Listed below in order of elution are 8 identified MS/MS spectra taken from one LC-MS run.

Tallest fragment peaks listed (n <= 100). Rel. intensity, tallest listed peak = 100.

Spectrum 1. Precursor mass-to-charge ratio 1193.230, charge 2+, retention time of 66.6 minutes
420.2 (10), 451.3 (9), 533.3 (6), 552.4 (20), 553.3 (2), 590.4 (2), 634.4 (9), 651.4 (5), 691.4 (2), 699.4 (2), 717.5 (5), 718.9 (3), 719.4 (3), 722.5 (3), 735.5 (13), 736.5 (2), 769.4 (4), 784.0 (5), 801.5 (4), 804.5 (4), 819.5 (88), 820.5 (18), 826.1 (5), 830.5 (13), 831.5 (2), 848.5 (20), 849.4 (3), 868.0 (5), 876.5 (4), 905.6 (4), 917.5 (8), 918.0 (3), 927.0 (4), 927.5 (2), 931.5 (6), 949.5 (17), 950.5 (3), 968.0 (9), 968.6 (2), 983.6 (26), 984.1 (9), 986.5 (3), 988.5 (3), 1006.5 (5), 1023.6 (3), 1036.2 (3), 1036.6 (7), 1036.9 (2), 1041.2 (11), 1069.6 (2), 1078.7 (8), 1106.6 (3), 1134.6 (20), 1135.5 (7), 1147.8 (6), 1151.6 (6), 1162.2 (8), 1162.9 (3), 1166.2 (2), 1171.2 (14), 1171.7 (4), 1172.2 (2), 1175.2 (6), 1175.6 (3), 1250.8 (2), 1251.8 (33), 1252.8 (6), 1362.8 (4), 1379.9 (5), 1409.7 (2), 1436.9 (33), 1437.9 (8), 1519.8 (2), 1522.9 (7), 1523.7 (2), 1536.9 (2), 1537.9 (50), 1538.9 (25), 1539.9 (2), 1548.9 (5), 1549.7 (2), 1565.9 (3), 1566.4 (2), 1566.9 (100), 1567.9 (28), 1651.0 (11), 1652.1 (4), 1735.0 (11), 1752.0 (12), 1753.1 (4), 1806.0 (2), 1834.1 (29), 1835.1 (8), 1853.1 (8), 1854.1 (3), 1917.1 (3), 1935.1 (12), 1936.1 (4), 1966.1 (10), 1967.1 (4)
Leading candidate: (+304.21)-DLTTITGQK(+304.21)PAVTK(+304.21)
Chance of being right: 0.99
Intensity explained: 80%; Protein: Large ribosomal subunit protein uL5 (rplE, A0ABY3WDW5); Species: Streptomyces formicae; Observed mass: 2384.445 Da; Residues whose order the peaks leave open: none
Peaks accounted for:
420.2: b1
451.3: y1
533.3: b2
552.4: y2
553.3: y2 M+1
634.4: b3
651.4: y3
717.5: b4-18
718.9: y8^2+
722.5: y4
735.5: b4
736.5: b4 M+1
769.4: y9^2+
801.5: y5-18
819.5: y5
826.1: y10^2+
830.5: b5-18
831.5: b5-18 M+1
848.5: b5
849.4: b5 M+1
876.5: y11^2+
917.5: b12^2+
927.0: y12^2+
931.5: b6-18
949.5: b6
950.5: b6 M+1
968.0: b13^2+
983.6: y13^2+
988.5: b7-18
1006.5: b7
1106.6: a8
1134.6: b8
1135.5: b8 M+1
1251.8: y6
1252.8: y6 M+1
1362.8: y7-17
1379.9: y7
1436.9: y8
1437.9: y8 M+1
1519.8: y9-18
1537.9: y9
1538.9: y9 M+1
1548.9: b9-18
1549.7: b9-18 M+1
1566.9: b9
1567.9: b9 M+1
1651.0: y10
1652.1: y10 M+1
1735.0: b11
1752.0: y11
1753.1: y11 M+1
1834.1: b12
1853.1: y12
1854.1: y12 M+1
1917.1: b13-18
1935.1: b13
1936.1: b13 M+1
1966.1: y13
1967.1: y13 M+1

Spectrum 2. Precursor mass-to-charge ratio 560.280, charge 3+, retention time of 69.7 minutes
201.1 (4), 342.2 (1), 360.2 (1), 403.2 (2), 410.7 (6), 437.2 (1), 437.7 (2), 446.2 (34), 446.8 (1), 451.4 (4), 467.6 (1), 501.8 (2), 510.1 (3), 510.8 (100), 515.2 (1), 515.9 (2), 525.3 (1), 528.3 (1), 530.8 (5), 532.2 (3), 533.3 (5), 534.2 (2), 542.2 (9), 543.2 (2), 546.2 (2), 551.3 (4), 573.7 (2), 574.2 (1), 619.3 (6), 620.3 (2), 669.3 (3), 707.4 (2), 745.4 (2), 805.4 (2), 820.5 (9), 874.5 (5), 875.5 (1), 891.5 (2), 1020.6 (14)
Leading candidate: (+304.21)-VEPDEWSDIER
Chance of being right: 0.90
Intensity explained: 16%; Protein: Putative growth inhibitor (KY5_5353, A0A291QF88); Species: Streptomyces formicae; Observed mass: 1677.818 Da; Residues whose order the peaks leave open: V1-E2, P3-D4, D8-R11
Peaks accounted for:
403.2: y6^2+
437.7: b5^2+
530.8: b6^2+
532.2: y4
533.3: b2
534.2: b2 M+1
573.7: y9^2+
619.3: y5
620.3: y5 M+1
745.4: b4
805.4: y6
874.5: b5
875.5: b5 M+1

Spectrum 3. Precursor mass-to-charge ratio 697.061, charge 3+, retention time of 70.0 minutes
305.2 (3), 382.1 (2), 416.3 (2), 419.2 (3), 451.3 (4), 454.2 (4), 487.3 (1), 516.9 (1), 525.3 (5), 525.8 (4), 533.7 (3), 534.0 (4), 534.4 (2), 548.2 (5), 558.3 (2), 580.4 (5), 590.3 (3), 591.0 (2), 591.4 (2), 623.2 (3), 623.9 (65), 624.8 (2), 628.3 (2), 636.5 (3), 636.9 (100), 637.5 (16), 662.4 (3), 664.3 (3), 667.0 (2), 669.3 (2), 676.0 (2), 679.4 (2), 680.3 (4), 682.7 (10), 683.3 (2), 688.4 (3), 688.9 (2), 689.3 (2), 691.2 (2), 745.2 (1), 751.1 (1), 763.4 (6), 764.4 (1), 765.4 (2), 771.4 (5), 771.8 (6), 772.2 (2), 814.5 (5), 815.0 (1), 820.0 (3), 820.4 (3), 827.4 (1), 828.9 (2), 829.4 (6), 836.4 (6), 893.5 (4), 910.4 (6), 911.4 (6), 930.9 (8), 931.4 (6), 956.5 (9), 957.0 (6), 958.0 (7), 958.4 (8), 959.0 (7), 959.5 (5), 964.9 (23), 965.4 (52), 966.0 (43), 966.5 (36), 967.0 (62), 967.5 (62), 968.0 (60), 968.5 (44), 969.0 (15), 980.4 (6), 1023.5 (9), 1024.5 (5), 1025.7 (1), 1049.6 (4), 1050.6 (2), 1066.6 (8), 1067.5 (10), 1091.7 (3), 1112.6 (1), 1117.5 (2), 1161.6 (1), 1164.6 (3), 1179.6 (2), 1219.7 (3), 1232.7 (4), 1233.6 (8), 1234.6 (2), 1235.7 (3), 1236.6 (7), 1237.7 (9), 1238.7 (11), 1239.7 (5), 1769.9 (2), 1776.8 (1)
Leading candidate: (+304.21)-NENTFLPTNFRK(+304.21)
Chance of being right: 0.90
Intensity explained: 8%; Protein: glycerophosphodiester phosphodiesterase (KY5_1352c, A0A291Q3N0); Species: Streptomyces formicae; Observed mass: 2088.161 Da; Residues whose order the peaks leave open: P7-R11
Peaks accounted for:
419.2: b1
451.3: y1
534.0: y6^2+
548.2: b2
662.4: b3
763.4: b4
764.4: b4 M+1
771.4: y10^2+
820.0: b11^2+
893.5: b5-17
910.4: b5
1023.5: b6
1024.5: b6 M+1
1049.6: y6-17
1050.6: y6-17 M+1
1066.6: y6

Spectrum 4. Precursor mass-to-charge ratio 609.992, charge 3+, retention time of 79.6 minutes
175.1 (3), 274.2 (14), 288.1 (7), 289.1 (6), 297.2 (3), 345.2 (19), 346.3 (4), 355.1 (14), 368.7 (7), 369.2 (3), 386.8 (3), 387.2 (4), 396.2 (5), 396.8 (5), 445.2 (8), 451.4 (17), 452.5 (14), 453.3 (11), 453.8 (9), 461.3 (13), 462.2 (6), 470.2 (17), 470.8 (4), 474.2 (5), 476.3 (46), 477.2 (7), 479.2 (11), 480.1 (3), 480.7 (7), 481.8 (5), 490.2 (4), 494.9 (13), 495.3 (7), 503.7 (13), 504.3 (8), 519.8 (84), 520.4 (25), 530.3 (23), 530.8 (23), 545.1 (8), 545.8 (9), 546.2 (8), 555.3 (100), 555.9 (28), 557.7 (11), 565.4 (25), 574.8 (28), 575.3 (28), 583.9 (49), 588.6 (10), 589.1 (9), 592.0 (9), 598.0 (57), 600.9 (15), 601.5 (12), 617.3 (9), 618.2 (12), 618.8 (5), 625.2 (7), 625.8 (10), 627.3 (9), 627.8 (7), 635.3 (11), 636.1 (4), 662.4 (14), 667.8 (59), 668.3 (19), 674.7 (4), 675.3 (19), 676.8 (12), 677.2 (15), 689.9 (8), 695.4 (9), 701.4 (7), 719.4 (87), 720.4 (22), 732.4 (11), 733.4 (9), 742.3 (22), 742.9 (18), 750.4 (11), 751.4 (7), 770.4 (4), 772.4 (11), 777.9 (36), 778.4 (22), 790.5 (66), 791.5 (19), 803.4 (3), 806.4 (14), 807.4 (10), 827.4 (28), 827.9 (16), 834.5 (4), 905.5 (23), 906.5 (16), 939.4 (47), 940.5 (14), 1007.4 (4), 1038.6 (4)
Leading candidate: (+304.21)-FISDGDVAGSVMAVR
Chance of being right: 0.99
Intensity explained: 53%; Protein: Fructose-1,6-bisphosphatase (KY5_5173c, A0A291QEP9); Species: Streptomyces formicae; Observed mass: 1826.954 Da; Residues whose order the peaks leave open: F1-I2, D4-D6
Peaks accounted for:
175.1: y1
274.2: y2
345.2: y3
386.8: y8-18^2+
445.2: y9^2+
476.3: y4
477.2: y4 M+1
519.8: b7^2+
555.3: b8^2+
565.4: b2
574.8: b9-18^2+
575.3: y5
583.9: b9^2+
589.1: y12^2+
627.3: b10^2+
662.4: y6
667.8: b11-18^2+
701.4: y7-18
719.4: y7
720.4: y7 M+1
742.3: b12^2+
777.9: b13^2+
790.5: y8
791.5: y8 M+1
806.4: b5-18
827.4: b14^2+
939.4: b6
940.5: b6 M+1
1038.6: b7

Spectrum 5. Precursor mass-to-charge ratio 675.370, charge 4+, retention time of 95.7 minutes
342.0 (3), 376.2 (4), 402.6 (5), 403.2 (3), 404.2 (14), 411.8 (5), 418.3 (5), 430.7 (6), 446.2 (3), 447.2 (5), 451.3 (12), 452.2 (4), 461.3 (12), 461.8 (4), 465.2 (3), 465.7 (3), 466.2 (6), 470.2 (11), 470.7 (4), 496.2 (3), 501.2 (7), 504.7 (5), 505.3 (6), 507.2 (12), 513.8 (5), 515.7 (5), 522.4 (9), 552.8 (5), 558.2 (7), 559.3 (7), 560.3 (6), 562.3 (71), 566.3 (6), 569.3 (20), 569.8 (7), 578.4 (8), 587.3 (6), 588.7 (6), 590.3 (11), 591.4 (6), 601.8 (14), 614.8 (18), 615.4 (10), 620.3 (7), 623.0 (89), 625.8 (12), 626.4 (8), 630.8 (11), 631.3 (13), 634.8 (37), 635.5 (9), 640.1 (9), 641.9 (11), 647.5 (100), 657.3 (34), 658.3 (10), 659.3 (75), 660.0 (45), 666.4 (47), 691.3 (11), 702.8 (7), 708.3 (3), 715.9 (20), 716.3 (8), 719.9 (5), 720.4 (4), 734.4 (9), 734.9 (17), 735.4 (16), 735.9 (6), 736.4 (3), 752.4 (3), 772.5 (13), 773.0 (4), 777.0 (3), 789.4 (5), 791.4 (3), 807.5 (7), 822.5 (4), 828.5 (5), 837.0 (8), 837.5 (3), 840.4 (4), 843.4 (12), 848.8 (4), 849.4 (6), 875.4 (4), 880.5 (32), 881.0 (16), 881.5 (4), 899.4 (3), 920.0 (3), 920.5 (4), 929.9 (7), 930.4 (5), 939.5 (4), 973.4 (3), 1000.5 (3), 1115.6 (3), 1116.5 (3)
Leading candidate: (+304.21)-IYGTTVSELLGETVADRDSIVR
Chance of being right: 0.99
Intensity explained: 19%; Protein: Putative DNA-binding protein (KY5_7143, A0A291QKD8); Species: Streptomyces formicae; Observed mass: 2697.451 Da; Residues whose order the peaks leave open: Y2-T5, E12-R22
Peaks accounted for:
418.3: b1
630.8: y11^2+
634.8: b9^2+
659.3: y12^2+
715.9: y13^2+
772.5: y14^2+
837.0: y15^2+
840.4: b5
843.4: y7-17
880.5: y16^2+
939.5: b6

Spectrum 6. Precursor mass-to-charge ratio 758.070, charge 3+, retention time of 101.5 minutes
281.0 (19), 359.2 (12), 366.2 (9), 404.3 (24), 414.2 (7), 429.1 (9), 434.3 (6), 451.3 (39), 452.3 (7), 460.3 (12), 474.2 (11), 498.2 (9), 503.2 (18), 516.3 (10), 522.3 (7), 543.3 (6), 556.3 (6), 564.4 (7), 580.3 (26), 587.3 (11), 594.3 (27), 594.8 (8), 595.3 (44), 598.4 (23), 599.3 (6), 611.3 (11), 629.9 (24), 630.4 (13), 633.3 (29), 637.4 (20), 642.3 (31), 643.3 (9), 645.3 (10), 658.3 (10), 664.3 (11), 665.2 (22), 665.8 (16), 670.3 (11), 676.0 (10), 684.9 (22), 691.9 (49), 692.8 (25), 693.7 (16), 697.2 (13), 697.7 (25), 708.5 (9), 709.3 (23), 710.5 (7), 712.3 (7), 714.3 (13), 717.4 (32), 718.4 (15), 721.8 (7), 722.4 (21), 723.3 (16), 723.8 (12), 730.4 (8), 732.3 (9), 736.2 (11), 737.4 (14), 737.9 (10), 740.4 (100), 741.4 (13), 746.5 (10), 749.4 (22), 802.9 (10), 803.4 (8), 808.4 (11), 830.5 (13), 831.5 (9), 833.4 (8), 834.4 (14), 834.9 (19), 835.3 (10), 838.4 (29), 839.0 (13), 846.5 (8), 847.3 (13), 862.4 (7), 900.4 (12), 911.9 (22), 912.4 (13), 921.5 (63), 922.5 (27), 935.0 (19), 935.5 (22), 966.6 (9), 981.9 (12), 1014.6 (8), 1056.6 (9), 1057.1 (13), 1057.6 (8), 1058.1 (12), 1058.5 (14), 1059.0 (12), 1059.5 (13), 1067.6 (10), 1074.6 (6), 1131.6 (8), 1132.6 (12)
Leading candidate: (+304.21)-EPGEEPSVAELATALDALR
Chance of being right: 0.90
Intensity explained: 10%; Protein: Nuclease SbcCD subunit C (KY5_0430c, A0A291Q1S1); Species: Streptomyces formicae; Observed mass: 2271.188 Da; Residues whose order the peaks leave open: P2-E4, P6-L11, A12-T13, A17-R19
Peaks accounted for:
359.2: y3
434.3: b1
474.2: y4
587.3: y5
658.3: y6
665.2: b10^2+ or y13^2+
717.4: b4
718.4: b4 M+1
721.8: b11^2+
830.5: y8
831.5: y8 M+1
846.5: b5
862.4: y17-18^2+

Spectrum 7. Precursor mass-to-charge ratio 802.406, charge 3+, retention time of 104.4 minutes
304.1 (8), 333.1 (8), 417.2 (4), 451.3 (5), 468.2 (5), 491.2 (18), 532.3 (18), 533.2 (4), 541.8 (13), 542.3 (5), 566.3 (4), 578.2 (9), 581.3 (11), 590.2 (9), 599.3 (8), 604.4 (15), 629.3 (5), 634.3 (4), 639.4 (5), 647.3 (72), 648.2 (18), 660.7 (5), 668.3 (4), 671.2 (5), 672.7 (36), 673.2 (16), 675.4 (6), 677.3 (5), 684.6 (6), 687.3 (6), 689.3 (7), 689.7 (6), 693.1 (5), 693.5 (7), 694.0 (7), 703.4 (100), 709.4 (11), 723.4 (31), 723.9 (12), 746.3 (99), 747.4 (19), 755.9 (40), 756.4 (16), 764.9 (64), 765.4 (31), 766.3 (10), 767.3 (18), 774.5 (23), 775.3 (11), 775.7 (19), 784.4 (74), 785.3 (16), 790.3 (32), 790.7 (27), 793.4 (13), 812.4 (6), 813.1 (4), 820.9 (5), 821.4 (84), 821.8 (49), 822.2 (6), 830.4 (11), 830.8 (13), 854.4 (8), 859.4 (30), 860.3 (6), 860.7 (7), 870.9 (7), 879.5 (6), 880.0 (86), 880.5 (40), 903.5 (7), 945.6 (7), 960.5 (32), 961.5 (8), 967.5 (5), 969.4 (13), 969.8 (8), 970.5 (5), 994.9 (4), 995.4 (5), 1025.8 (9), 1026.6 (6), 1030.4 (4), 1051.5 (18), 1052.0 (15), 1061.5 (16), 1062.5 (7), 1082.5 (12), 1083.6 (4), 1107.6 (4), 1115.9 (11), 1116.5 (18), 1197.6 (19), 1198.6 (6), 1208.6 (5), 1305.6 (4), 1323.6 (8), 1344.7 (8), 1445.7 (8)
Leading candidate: (+304.21)-YLSGEDIDFTTLVDDLER
Chance of being right: 0.99
Intensity explained: 49%; Protein: Translation elongation factor G-related protein (KY5_1312, A0A291Q3J0); Species: Streptomyces formicae; Observed mass: 2404.196 Da; Residues whose order the peaks leave open: Y1-L2, G4-E5, D6-I7
Peaks accounted for:
304.1: y2
417.2: y3
532.3: y4
533.2: y4 M+1
541.8: b7^2+
581.3: b2
629.3: y5-18
647.3: y5
648.2: y5 M+1
668.3: b3
672.7: b9^2+
723.4: b10^2+
746.3: y6
747.4: y6 M+1
764.9: b11-18^2+
821.4: b12-18^2+
830.8: b12^2+
854.4: b5
859.4: y7
860.3: y7 M+1
870.9: b13-18^2+
880.0: b13^2+
960.5: y8
961.5: y8 M+1
969.4: b6 or y17^2+
1051.5: b16^2+
1061.5: y9
1062.5: y9 M+1
1082.5: b7
1083.6: b7 M+1
1116.5: b17^2+
1197.6: b8
1198.6: b8 M+1
1208.6: y10
1305.6: y11-18
1323.6: y11
1344.7: b9
1445.7: b10

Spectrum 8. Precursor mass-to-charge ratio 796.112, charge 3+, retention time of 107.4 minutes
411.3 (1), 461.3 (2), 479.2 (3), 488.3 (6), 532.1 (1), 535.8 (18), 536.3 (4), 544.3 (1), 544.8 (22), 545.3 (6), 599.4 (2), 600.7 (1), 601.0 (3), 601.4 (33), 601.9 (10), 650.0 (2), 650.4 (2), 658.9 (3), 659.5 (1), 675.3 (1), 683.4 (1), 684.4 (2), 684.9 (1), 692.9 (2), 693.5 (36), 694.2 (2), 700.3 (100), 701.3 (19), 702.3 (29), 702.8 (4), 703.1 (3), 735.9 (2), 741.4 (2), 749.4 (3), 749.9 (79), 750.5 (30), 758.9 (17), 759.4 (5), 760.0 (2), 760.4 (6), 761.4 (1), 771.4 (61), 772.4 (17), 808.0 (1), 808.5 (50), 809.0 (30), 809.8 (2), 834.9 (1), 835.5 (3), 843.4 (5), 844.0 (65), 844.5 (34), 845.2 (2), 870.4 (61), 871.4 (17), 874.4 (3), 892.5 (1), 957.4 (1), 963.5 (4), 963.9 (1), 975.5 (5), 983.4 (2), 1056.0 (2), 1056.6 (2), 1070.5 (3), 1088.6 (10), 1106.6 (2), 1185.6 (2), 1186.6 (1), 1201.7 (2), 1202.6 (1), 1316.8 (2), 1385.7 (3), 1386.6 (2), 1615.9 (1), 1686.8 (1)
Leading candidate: (+304.21)-VNEINTLLDSLVAPAANATR
Chance of being right: 0.99
Intensity explained: 78%; Protein: Circadian input-output histidine kinase CikA (KY5_2675, A0A291Q895); Species: Streptomyces formicae; Observed mass: 2385.314 Da; Residues whose order the peaks leave open: V1-I4, P14-A16, N17-A18, T19-R20
Peaks accounted for:
461.3: y4
488.3: b6^2+
535.8: y11^2+
544.8: b7^2+
601.4: b8^2+
650.0: y13^2+
658.9: b9^2+
693.5: b10-18^2+
700.3: y7
701.3: y7 M+1
702.3: b10^2+
749.9: b11-18^2+
758.9: b11^2+
760.4: b4
761.4: b4 M+1
771.4: y8
772.4: y8 M+1
808.5: b12^2+
844.0: b13^2+
870.4: y9
871.4: y9 M+1
874.4: b5
963.5: b16^2+
975.5: b6
1056.0: b18^2+
1088.6: b7
1185.6: y12
1186.6: y12 M+1
1316.8: b9
1385.7: b10-18
1386.6: b10-18 M+1
1615.9: b12

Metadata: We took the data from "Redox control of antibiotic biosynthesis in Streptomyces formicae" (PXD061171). The origin of the sample is Streptomyces formicae. The proteins had been digested by trypsin. Instrument and fragmentation method: Orbitrap Eclipse, CID. Expect fragment mass errors of up to 0.5 m/z.